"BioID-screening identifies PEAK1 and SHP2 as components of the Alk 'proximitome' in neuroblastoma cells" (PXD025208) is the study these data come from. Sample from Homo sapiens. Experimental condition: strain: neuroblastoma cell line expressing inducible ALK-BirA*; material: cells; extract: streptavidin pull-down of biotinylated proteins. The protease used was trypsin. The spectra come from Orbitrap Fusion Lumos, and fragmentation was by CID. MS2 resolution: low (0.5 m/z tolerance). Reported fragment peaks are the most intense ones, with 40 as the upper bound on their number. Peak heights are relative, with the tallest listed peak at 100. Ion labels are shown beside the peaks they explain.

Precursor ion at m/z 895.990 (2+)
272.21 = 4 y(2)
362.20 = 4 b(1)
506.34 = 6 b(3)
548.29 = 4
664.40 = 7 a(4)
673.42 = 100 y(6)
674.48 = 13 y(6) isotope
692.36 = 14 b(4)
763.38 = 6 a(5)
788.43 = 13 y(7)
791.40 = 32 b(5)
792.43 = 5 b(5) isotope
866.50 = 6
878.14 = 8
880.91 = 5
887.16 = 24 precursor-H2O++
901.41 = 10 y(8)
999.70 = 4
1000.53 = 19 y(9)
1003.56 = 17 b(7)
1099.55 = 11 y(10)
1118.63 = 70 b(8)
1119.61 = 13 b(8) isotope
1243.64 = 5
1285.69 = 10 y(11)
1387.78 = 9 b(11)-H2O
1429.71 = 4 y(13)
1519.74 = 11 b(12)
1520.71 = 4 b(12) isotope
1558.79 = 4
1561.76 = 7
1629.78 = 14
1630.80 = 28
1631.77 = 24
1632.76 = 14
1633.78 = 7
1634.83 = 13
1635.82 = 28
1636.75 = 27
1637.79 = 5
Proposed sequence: [TMTpro]-GGSWVVIDSSINPR (firm, 99%)
Modifications: a TMTpro tag on the N-terminus; Elemental formula: C73[13C]7H128N20[15N]2O24; Monoisotopic mass: 1789.9647 Da; Protein's organism: Homo sapiens; Observed mass: 1789.965 Da; Order not fixed by the main ion series: G2-S3, S9-N12, P13-R14